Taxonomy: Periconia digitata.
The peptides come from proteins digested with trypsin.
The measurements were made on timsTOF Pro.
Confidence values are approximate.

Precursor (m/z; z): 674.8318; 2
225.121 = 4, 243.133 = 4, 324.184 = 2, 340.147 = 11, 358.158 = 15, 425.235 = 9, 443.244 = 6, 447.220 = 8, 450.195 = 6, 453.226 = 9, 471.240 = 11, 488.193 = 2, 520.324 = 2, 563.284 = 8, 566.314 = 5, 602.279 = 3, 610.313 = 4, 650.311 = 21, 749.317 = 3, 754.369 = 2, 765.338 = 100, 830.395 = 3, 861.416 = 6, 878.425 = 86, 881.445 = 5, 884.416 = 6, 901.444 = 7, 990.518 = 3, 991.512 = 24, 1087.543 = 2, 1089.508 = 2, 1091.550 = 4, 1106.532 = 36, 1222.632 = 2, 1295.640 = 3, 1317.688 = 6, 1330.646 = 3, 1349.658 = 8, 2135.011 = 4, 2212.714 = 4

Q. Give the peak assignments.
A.
| m/z | ion |
|---|---|
| 450.195 | y4 |
| 563.284 | y5 +L |
| 650.311 | y6 +S |
| 765.338 | y7 +D |
| 878.425 | y8 +L |
| 991.512 | y9 +L |
| 1106.532 | y10 +D |
| 610.313 | y11^2 +L |
| 243.133 | b2 +EL |
| 358.158 | b3 +D |
| 471.240 | b4 +L |
| 1089.508 | y10-NH3 |
| 225.121 | b2-H2O |
| 340.147 | b3-H2O |
| 453.226 | b4-H2O |
| 566.314 | b5-H2O |
| 881.445 | b8-H2O |
| 443.244 | a4 |

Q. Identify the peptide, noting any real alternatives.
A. ELDLLDSLGDMK
Est. probability: 99%

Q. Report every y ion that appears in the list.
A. y4, y5, y6, y7, y8, y9, y10 and y11.